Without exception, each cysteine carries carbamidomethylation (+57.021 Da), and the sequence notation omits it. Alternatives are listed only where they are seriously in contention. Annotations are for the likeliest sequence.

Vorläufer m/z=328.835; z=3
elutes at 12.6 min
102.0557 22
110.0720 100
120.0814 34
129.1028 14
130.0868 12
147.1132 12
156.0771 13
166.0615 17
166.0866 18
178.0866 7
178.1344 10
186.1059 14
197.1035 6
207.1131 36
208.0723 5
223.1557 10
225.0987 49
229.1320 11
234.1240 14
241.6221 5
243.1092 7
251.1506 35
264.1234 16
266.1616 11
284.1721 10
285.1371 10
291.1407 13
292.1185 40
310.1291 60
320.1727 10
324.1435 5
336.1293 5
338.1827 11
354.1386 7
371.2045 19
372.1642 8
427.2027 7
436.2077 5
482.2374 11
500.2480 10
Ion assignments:
ion	m/z
y1+ +K	147.11
y2+ +H	284.17
y3+ +S	371.20
y3++	186.11
y4+ +E	500.25
y7++ +HSF	436.21
y7+++	291.14
b2+ +LH	251.15
b3+ +S	338.18
y1-H2O+	129.10
y1-NH3+	130.09
y2-H2O+	266.16
y4-H2O+	482.24
y4-H2O++	241.62
y7-H2O++	427.20
b3-H2O+	320.17
b4-H2O++	234.12
a2+	223.16
internal HS-CO	197.10
internal HS	225.10
internal ESH-H2O	336.13
internal ESH	354.14
imm E	102.06
imm H	110.07
imm F	120.08
Top hit: LHSFESHK 0.99
Modifications: none | Elemental formula: C44H65N13O13 | Monoisotopic mass: 983.4825 Da | Explained intensity: 63% | Backbone bonds with an ion: 7 of 7 | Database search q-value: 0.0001 | Measured neutral mass: 983.483 Da | Residues whose order the peaks leave open: none

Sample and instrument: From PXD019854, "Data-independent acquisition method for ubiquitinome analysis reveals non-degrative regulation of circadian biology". The sample derives from Homo sapiens. The sample: strain: U2OS; material: cells; treatment: MG132 (proteasome inhibitor); dose: 10 µM; time: 4 h; medium: DMEM with 10% fetal bovine serum; extract: diGly (K-ε-GG) antibody enrichment; fraction: pool P2. Protein cleavage by trypsin. Acquired on Q Exactive with HCD.